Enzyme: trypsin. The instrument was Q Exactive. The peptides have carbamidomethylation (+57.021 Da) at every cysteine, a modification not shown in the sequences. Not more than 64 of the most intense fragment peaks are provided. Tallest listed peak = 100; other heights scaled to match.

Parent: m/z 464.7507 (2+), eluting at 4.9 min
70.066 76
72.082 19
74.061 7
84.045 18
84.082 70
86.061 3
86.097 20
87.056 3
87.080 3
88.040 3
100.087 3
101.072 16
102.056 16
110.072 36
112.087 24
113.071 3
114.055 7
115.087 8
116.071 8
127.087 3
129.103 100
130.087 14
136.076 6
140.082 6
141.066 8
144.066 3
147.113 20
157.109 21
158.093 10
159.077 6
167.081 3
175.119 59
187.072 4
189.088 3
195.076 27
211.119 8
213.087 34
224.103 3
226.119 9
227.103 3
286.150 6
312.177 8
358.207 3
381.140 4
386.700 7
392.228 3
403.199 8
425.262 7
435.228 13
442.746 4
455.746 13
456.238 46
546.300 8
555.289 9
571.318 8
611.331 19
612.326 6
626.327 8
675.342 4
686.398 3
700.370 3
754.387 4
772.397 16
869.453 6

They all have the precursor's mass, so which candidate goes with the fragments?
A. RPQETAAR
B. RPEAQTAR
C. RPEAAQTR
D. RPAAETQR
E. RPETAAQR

The peptide is RPETAAQR (E). Looking at matched b and y ions, we get 5 for A, 6 for B, 6 for C, 6 for D and 8 for E.

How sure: 99%
Annotated peaks: y_1 175.119; y_5 546.300; y_6 675.342; y_7 772.397; y_7++ 386.700; b_5 555.289; b_6 626.327; b_7 754.387; y_1-H2O 157.109; y_1-NH3 158.093; y_2-NH3 286.150; prec-H2O++ 455.746; prec-NH3++ 456.238; imm. P 70.066; imm. T 74.061; imm. E-H2O 84.045; imm. Q 101.072; imm. E 102.056; imm. R-NH3 112.087